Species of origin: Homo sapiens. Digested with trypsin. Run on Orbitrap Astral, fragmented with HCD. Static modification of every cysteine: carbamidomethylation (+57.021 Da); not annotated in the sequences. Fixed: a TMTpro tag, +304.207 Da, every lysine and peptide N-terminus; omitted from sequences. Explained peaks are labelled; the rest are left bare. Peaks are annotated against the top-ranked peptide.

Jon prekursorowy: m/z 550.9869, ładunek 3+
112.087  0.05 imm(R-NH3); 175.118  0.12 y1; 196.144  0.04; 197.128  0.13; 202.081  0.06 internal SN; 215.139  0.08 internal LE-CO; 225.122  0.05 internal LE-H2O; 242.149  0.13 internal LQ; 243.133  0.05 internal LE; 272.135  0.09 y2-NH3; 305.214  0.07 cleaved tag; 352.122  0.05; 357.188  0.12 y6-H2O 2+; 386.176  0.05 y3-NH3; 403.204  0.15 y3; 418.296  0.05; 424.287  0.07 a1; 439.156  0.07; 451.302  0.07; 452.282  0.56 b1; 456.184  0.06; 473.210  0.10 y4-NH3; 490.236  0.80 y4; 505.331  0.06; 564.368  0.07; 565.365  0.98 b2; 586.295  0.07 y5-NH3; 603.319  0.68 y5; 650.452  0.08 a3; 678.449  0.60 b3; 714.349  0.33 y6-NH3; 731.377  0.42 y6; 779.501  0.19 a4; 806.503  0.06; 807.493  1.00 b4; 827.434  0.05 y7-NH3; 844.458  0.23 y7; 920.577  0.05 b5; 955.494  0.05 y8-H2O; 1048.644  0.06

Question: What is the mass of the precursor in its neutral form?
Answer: Neutral mass = 3 × (m/z − 1.00728) = 1649.939 Da.

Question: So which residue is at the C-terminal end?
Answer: Arginine, written R.

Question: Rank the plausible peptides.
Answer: FLLELQISNNR
Confidence: 99%

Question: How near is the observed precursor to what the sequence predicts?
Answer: The mass error is -2.2 ppm, as the calculated m/z is 550.9881.

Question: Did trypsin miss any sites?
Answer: No missed sites.

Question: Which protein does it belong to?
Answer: Ribonuclease inhibitor (RNH1, P13489), residues 342 to 352.

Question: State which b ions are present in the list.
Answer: b1, b2, b3, b4 and b5.